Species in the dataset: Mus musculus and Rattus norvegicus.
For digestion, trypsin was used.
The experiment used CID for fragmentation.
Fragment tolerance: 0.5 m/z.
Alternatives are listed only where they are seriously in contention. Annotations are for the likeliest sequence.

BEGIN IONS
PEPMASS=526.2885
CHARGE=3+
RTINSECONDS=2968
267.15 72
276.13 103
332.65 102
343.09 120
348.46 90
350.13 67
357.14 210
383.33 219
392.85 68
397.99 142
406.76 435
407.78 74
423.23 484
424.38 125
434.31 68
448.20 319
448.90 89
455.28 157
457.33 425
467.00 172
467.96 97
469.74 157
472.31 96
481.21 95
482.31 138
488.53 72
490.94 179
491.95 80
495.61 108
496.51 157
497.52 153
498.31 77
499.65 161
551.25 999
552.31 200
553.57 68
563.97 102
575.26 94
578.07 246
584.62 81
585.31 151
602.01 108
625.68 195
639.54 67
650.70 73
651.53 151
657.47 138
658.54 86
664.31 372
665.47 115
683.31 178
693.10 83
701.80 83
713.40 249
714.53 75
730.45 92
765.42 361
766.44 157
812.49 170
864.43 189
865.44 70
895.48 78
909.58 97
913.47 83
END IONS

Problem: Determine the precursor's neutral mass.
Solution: Multiplying (m/z − 1.00728) by 3 gives a neutral mass of 1575.844 Da.

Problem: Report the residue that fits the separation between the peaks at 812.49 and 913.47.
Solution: A gap of 100.98 fits threonine (T), residue mass 101.05.

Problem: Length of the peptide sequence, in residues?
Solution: 13 residues in total.

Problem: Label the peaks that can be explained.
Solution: 276.13 y2; 423.23 y3; 551.25 y4; 664.31 y5; 332.65 y5^2+; 765.42 y6; 383.33 y6^2+; 864.43 y7; 553.57 y9^2+; 343.09 b3; 585.31 b5; 713.40 b6; 357.14 b6^2+; 812.49 b7; 406.76 b7^2+; 913.47 b8; 457.33 b8^2+; 578.07 b10^2+; 651.53 b11^2+; 701.80 b12^2+; 895.48 b8-H2O; 448.20 b8-H2O^2+; 424.38 y3 isotope; 552.31 y4 isotope; 665.47 y5 isotope; 714.53 b6 isotope; 766.44 y6 isotope; 865.44 y7 isotope

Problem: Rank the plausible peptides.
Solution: ERGEIQVTIQFTR - confident, 99%

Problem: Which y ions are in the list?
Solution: y2, y3, y4, y5, y6, y7 and y9.

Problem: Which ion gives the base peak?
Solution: m/z: 551.25 | Ion: y4 | Description: the last 4 residues (QFTR), charge 1+

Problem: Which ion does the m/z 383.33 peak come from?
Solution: The peak at m/z 383.33 belongs to y6^2+, i.e. the last 6 residues (TIQFTR), charge 2+.

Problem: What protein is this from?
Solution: Rab11 family-interacting protein 5 (Rab11fip5, Q8R361, Mus musculus), residues 158 to 170; it is shared, with other genes numbering 1.